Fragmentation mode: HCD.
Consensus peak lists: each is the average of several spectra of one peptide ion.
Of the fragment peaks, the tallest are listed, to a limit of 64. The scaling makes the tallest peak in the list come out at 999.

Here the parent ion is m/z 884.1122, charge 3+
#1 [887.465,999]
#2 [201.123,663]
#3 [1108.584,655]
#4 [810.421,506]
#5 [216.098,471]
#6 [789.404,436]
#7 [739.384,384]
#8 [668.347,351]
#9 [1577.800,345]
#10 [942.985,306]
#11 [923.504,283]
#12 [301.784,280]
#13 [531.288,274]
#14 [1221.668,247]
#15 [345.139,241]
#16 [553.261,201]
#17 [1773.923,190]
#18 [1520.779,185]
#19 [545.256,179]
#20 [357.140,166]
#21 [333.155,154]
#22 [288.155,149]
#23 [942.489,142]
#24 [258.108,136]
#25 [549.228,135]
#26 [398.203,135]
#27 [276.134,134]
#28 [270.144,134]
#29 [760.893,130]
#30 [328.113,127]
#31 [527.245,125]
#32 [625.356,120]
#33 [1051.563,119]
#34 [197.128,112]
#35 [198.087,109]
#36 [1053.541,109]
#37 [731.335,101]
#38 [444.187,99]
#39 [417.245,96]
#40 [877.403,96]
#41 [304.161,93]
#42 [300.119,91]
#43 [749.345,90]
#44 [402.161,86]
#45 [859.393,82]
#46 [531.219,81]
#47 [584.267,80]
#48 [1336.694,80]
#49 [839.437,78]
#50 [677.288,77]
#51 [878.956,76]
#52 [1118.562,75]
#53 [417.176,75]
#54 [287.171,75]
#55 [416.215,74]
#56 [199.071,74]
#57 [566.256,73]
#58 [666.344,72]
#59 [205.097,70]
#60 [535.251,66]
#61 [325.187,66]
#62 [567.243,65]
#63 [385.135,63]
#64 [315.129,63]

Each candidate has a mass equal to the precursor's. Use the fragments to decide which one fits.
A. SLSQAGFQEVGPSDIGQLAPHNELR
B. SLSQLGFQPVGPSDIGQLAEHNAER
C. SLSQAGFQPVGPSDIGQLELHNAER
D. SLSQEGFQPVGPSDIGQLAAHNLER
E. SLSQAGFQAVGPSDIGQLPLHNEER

D, i.e. SLSQEGFQPVGPSDIGQLAAHNLER.

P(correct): 0.99
Fragment ions:
- 197.128: internal PV
- 198.087: internal SQ-H2O
- 201.123: b2
- 205.097: internal GF
- 216.098: internal SQ
- 258.108: internal QE
- 270.144: b3-H2O
- 276.134: internal FQ
- 288.155: b3
- 300.119: internal PSD
- 304.161: y2
- 315.129: internal QEG
- 325.187: internal QPV
- 333.155: internal GFQ
- 345.139: internal SQE
- 357.140: internal GPSD
- 398.203: b4-H2O
- 402.161: internal SQEG
- 416.215: b4
- 417.245: y3
- 527.245: b5-H2O
- 531.288: y4
- 545.256: b5
- 553.261: internal PVGPSD
- 584.267: b6-H2O
- 668.347: y5
- 731.335: b7-H2O
- 739.384: y6
- 749.345: b7
- 760.893: y14^2+
- 789.404: y15^2+
- 810.421: y7
- 859.393: b8-H2O
- 877.403: b8
- 878.956: y17-NH3^2+
- 887.465: y17^2+
- 923.504: y8
- 942.489: y18-H2O^2+
- 942.985: y18-NH3^2+
- 1051.563: y9
- 1053.541: y20^2+
- 1108.584: y10
- 1221.668: y11
- 1336.694: y12
- 1520.779: y14
- 1577.800: y15
- 1773.923: y17